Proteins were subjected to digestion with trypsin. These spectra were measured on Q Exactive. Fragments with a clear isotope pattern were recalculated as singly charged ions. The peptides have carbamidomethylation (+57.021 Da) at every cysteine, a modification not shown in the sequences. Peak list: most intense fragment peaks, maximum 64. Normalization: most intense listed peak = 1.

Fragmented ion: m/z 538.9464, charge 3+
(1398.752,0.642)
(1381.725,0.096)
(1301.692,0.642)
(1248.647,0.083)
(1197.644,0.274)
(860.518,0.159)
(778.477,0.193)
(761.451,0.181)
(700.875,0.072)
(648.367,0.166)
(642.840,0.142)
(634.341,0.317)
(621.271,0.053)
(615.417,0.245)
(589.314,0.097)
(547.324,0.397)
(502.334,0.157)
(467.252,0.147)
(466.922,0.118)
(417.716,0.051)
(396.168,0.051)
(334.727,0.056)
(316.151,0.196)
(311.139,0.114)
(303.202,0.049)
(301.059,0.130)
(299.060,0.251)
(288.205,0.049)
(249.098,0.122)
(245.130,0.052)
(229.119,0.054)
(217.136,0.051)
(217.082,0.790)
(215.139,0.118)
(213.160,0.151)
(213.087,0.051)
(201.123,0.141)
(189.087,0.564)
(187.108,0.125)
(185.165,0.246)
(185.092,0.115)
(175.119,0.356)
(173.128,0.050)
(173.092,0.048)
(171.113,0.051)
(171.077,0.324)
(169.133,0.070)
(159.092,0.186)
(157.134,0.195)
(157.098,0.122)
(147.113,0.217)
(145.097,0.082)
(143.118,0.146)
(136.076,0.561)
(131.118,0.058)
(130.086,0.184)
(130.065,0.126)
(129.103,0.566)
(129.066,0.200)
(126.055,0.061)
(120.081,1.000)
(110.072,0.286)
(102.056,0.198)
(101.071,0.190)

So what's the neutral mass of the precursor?
1613.817 Da, obtained as 3 × (m/z − 1.00728).

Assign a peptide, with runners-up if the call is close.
{"TDPSQGNHYLTLLR": "99%"}

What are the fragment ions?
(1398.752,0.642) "y_12+"
(1381.725,0.096) "y_12-NH3+"
(1301.692,0.642) "y_11+"
(1248.647,0.083) "none"
(1197.644,0.274) "y_10-NH3+"
(860.518,0.159) "none"
(778.477,0.193) "y_6+"
(761.451,0.181) "y_6-NH3+"
(700.875,0.072) "none"
(648.367,0.166) "none"
(642.840,0.142) "y_11-NH3++"
(634.341,0.317) "none"
(621.271,0.053) "int(PSQGNH)"
(615.417,0.245) "y_5+"
(589.314,0.097) "none"
(547.324,0.397) "none"
(502.334,0.157) "y_4+"
(467.252,0.147) "y_12+++ isotope"
(466.922,0.118) "y_12+++"
(417.716,0.051) "none"
(396.168,0.051) "none"
(334.727,0.056) "none"
(316.151,0.196) "none"
(311.139,0.114) "none"
(303.202,0.049) "none"
(301.059,0.130) "none"
(299.060,0.251) "none"
(288.205,0.049) "y_2+"
(249.098,0.122) "none"
(245.130,0.052) "none"
(229.119,0.054) "none"
(217.136,0.051) "none"
(217.082,0.790) "b_2+"
(215.139,0.118) "none"
(213.160,0.151) "none"
(213.087,0.051) "none"
(201.123,0.141) "none"
(189.087,0.564) "a_2+"
(187.108,0.125) "none"
(185.165,0.246) "none"
(185.092,0.115) "none"
(175.119,0.356) "y_1+"
(173.128,0.050) "none"
(173.092,0.048) "none"
(171.113,0.051) "none"
(171.077,0.324) "none"
(169.133,0.070) "none"
(159.092,0.186) "none"
(157.134,0.195) "none"
(157.098,0.122) "none"
(147.113,0.217) "none"
(145.097,0.082) "none"
(143.118,0.146) "none"
(136.076,0.561) "Imm-Y"
(131.118,0.058) "none"
(130.086,0.184) "none"
(130.065,0.126) "none"
(129.103,0.566) "none"
(129.066,0.200) "none"
(126.055,0.061) "none"
(120.081,1.000) "none"
(110.072,0.286) "Imm-H"
(102.056,0.198) "none"
(101.071,0.190) "Imm-Q"